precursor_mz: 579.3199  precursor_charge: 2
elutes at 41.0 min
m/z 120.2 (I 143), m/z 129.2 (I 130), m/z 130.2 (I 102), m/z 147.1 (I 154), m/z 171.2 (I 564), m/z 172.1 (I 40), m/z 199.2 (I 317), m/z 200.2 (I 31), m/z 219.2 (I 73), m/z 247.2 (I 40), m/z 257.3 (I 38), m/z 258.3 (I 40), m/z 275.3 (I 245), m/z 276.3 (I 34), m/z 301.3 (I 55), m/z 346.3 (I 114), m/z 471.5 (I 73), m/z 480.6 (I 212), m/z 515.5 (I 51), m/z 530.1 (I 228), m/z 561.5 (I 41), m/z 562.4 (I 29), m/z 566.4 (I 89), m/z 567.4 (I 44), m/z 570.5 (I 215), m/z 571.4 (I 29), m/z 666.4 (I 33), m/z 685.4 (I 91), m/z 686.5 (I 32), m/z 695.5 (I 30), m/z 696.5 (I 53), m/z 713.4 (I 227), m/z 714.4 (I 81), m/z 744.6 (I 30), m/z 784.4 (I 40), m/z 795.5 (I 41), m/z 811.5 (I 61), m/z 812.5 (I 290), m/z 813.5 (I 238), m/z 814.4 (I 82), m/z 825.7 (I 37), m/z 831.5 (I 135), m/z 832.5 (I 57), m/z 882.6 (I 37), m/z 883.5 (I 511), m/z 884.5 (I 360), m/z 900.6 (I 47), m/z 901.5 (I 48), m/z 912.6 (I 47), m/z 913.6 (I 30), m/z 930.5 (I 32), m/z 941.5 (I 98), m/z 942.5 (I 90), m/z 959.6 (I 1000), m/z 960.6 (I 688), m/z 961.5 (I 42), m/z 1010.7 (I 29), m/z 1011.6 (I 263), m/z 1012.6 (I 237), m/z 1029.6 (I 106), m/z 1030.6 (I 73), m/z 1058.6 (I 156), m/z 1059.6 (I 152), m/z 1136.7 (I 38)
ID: VVFVFGPDKK + a sodium ion in place of a proton (+21.982 Da) (site open) 90%
Species: Homo sapiens
Ion assignments: F immonium (120.2); y1-H2O (129.2); y1 (147.1); a2 (171.2); b2 (199.2); y2-H2O (257.3); y2-NH3 (258.3); y2 (275.3); b3 (346.3); y8 2+ (480.6); y9 2+ (530.1); y5 (566.4); y5 isotope (567.4); prec-H2O 2+ (570.5); y6-H2O (695.5); y6-NH3 (696.5); y6 (713.4); y6 isotope (714.4); y7-NH3 (795.5); y7 (812.5); b8 (883.5); b8 isotope (884.5); y8-H2O (941.5); y8 (959.6); y8 isotope (960.6); b9 (1011.6); y9 (1058.6)

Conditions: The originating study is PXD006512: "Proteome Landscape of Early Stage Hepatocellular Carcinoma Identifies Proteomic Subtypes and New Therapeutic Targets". Source species: Homo sapiens. Proteins were digested with trypsin. The instrument in this experiment was Orbitrap Fusion; ions were fragmented by HCD. The fragment scans are low resolution (about ±0.5 m/z).